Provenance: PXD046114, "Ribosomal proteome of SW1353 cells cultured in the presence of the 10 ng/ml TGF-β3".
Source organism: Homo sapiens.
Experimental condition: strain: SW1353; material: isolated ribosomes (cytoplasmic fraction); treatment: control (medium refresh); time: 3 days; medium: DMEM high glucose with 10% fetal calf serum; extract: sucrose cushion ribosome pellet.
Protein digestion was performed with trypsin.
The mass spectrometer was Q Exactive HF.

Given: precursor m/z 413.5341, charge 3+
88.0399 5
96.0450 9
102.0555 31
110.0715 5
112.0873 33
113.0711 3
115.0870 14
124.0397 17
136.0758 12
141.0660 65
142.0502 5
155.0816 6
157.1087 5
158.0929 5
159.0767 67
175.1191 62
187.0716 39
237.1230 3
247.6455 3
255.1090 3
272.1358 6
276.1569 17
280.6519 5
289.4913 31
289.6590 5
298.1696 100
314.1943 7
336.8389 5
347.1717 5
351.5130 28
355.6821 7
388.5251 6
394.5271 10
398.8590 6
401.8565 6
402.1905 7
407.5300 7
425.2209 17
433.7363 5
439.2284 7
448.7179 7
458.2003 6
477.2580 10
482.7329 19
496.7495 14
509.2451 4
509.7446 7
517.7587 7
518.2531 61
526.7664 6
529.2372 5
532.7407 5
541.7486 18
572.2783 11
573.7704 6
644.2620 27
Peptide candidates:
* GEADRDTYRR, probability 99%
Share of listed intensity explained: 68%
Bond coverage: 7 of 9
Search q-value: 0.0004
Source protein: Small ribosomal subunit protein eS10 (RPS10, P46783)
Residues: 120-129
Species: Homo sapiens
Order not fixed by the main ion series: A3-D4, Y8-R9
Annotated peaks:
298.1696  y4++
159.0767  a2
175.1191  y1
518.2531  y8-NH3++
187.0716  b2
112.0873  immonium R-NH3
102.0555  immonium E
351.5130  y8+++
644.2620  b6
482.7329  y7-NH3++
425.2209  y6-NH3++
136.0758  immonium Y
394.5271  y9+++
477.2580  y3-NH3
355.6821  y5++
407.5300  prec-H2O+++
517.7587  y8-H2O++
314.1943  y2-NH3
526.7664  y8++
272.1358  internal DR
458.2003  internal ADRD
157.1087  y1-H2O
433.7363  y6++
529.2372  b5
158.0929  y1-NH3
532.7407  b9++
289.6590  y4-NH3++
88.0399  immonium D
347.1717  y5-NH3++
247.6455  y3++